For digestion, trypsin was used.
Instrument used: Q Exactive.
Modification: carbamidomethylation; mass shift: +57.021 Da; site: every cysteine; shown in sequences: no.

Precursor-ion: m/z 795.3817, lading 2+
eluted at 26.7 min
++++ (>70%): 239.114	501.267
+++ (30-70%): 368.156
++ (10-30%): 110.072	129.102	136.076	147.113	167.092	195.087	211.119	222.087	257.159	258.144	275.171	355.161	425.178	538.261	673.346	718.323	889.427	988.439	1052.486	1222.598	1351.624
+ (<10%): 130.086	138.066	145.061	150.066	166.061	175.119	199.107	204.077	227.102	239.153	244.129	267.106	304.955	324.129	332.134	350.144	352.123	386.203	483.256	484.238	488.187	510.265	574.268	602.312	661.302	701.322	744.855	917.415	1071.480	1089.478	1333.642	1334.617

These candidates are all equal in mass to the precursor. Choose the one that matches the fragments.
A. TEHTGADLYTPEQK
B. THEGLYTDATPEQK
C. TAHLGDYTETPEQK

Choose B, THEGLYTDATPEQK. Looking at matched b and y ions, we get 9 for A, 18 for B and 7 for C.

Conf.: fairly confident
Peak identities: immonium H = 110.072, y(1)-H2O = 129.102, y(1)-NH3 = 130.086, immonium Y = 136.076, y(1) = 147.113, internal-TP = 199.107, a(2) = 211.119, internal-PE = 227.102, b(2) = 239.114, y(2)-H2O = 257.159, y(2)-NH3 = 258.144, internal-HE = 267.106, y(2) = 275.171, internal-HEG = 324.129, b(3)-H2O = 350.144, internal-PEQ = 355.161, b(3) = 368.156, y(3)-H2O = 386.203, b(4) = 425.178, y(4)-H2O = 483.256, y(4)-NH3 = 484.238, y(4) = 501.267, a(5) = 510.265, b(5) = 538.261, y(5) = 602.312, y(6) = 673.346, b(6) = 701.322, y(13)++ = 744.855, y(8) = 889.427, b(8) = 917.415, b(9) = 988.439, y(9) = 1052.486, b(10)-H2O = 1071.480, b(10) = 1089.478, y(11) = 1222.598, y(12)-H2O = 1333.642, y(12)-NH3 = 1334.617, y(12) = 1351.624